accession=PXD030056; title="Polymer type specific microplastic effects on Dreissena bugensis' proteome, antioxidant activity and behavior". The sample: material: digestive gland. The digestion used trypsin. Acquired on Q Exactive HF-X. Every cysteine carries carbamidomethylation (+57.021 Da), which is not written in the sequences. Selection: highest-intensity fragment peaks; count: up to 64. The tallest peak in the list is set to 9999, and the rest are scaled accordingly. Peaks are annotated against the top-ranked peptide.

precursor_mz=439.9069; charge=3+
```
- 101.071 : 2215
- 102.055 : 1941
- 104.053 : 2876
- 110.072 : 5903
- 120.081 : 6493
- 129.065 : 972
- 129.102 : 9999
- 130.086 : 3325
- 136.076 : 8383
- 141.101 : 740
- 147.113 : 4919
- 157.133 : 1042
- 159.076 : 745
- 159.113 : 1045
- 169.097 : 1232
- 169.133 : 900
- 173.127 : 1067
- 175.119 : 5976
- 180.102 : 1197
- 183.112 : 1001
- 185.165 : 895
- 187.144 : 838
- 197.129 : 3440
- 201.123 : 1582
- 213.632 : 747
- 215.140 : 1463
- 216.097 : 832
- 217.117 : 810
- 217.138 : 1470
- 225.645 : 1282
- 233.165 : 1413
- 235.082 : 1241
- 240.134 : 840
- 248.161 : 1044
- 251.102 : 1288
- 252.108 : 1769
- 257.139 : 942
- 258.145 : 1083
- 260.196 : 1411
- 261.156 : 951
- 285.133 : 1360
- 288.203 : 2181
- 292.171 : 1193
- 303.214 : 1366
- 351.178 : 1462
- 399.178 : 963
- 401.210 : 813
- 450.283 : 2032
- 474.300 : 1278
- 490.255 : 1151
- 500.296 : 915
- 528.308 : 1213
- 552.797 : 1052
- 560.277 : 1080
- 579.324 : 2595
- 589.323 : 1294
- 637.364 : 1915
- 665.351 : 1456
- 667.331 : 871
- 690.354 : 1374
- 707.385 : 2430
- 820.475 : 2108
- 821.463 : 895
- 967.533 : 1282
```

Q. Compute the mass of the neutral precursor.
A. Mass (neutral) 1316.699 Da, computed as (m/z − 1.00728) × 3.

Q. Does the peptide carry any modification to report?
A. No, none to report.

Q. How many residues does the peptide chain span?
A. The peptide is 10 residues long.

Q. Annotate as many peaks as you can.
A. y1+ +R = 175.119; y2+ +K = 303.214; y3+ +F = 450.283; y3++ = 225.645; y4+ +E = 579.324; y5+ +Q = 707.385; y6+ +I = 820.475; y7+ +F = 967.533; y8++ +H = 552.797; b3+ +VNH = 351.178; y5-NH3+ = 690.354; int NHF = 399.178; imm Q = 101.071; imm E = 102.055; imm H = 110.072; imm F = 120.081

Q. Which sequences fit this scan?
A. VNHFIQEFKR (almost certain, 99%)